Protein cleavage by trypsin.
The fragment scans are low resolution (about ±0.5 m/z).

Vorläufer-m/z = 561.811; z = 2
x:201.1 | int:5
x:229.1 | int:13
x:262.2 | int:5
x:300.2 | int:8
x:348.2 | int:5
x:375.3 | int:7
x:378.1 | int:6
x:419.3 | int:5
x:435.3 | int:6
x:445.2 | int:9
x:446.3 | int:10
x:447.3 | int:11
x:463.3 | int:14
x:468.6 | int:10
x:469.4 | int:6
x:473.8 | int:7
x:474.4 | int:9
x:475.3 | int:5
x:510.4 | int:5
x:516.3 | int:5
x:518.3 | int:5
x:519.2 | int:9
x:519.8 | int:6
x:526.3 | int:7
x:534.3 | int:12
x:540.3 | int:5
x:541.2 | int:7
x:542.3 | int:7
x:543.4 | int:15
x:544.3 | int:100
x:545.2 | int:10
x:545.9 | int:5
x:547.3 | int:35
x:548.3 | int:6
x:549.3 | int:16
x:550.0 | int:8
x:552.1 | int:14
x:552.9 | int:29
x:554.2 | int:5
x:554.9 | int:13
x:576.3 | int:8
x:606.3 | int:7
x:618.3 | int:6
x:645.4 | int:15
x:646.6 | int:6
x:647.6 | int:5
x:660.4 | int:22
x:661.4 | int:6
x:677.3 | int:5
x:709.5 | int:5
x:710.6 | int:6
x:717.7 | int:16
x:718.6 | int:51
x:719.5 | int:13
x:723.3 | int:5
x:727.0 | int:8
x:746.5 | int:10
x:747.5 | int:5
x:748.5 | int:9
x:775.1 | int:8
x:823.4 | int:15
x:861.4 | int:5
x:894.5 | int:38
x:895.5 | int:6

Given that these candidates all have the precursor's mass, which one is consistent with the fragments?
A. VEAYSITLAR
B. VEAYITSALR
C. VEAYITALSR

It's C: VEAYITALSR. Looking at matched b and y ions, we get 8 for A, 11 for B and 15 for C.

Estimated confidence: firm, 99%
Peak annotations: 262.2 is y2 | 375.3 is y3 | 446.3 is y4 | 547.3 is y5 | 660.4 is y6 | 823.4 is y7 | 894.5 is y8 | 229.1 is b2 | 300.2 is b3 | 463.3 is b4 | 576.3 is b5 | 677.3 is b6 | 748.5 is b7 | 861.4 is b8 | 445.2 is b4-H2O | 201.1 is a2 | 435.3 is a4 | 552.9 is p-H2O²⁺ | 661.4 is y6 iso1 | 895.5 is y8 iso1